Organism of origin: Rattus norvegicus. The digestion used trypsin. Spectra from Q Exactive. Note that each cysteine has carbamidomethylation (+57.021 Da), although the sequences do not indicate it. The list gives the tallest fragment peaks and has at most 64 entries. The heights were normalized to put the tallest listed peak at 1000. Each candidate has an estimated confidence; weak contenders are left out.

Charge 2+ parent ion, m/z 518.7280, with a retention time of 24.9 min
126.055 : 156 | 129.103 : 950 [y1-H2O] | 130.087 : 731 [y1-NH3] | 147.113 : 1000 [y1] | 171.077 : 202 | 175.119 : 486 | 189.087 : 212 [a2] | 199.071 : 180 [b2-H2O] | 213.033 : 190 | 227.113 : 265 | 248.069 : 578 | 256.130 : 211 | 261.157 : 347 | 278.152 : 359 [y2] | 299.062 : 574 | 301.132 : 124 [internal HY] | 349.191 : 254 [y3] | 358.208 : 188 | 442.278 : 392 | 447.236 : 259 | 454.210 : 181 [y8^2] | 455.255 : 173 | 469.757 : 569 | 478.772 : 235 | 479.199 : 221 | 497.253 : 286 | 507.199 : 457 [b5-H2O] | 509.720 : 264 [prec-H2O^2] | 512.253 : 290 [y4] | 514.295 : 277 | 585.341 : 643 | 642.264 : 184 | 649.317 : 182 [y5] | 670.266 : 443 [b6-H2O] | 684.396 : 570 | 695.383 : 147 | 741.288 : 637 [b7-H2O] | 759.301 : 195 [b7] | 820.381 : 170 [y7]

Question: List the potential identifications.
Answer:
1. ESGNHYAMK, probability 0.99

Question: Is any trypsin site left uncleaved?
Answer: Zero missed sites.

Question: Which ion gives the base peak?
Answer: At m/z 147.113: y1, corresponding to the last residue (K), charge 1+.

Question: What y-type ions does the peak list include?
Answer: y1, y2, y3, y4, y5, y7 and y8.